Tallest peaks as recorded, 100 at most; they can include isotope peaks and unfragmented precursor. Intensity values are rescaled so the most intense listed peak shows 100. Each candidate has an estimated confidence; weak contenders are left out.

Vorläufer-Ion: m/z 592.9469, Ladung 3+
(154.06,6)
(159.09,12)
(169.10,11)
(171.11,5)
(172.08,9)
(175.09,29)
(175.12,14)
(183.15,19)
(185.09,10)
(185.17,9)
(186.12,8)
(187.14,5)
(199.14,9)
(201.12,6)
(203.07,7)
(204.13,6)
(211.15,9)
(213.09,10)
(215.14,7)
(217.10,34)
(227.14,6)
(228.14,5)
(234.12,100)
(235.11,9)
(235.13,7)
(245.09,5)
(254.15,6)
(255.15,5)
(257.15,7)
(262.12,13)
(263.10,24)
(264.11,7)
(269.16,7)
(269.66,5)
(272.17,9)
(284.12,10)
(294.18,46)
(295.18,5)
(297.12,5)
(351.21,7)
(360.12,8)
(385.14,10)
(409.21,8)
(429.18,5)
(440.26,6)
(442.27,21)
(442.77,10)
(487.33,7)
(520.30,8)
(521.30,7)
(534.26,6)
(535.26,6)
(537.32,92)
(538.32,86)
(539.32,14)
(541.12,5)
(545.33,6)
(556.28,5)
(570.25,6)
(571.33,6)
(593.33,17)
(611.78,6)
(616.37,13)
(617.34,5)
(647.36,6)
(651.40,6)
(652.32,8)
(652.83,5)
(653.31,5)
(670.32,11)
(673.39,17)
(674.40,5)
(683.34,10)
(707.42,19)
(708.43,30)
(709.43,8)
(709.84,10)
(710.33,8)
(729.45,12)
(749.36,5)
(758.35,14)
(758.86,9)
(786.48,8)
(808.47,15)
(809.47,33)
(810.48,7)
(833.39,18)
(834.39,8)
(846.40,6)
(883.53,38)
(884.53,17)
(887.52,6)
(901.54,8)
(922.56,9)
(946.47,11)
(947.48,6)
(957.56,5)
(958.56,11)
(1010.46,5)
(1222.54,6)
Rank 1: NFPDGDK[+57.0215]LYNFDFK
ID confidence: moderate, 65%
Could also be: NFPDGD[+57.0215]KLYNFDFK - very low, 5%; none of these - very low, 30%
The doubt is over which residue is modified.
Measured neutral mass: 1775.819 Da
Assignments (best match):
294.18,y2 +FK
409.21,y3 +D
556.28,y4 +F
670.32,y5 +N
833.39,y6 +Y
946.47,y7 +L
652.32,y10++ +GDK[+57.0215]
709.84,y11++ +D
262.12,b2 +NF
749.36,y12-H2O++
245.09,b2-NH3
234.12,a2
385.14,int PDGD
683.34,int PDGDK[+57.0215]L
235.13,a2 M+1
295.18,y2 M+1
710.33,y11++ M+1
834.39,y6 M+1
947.48,y7 M+1

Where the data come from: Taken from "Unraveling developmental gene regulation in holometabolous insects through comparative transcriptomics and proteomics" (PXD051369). The origin of the sample is Bombyx mori. Recorded for this sample: material: whole animal; time: pupa, day 3 post-pupation; stage: pupa. The proteins were cleaved with trypsin. MS/MS on Orbitrap Exploris 480, fragmentation by HCD.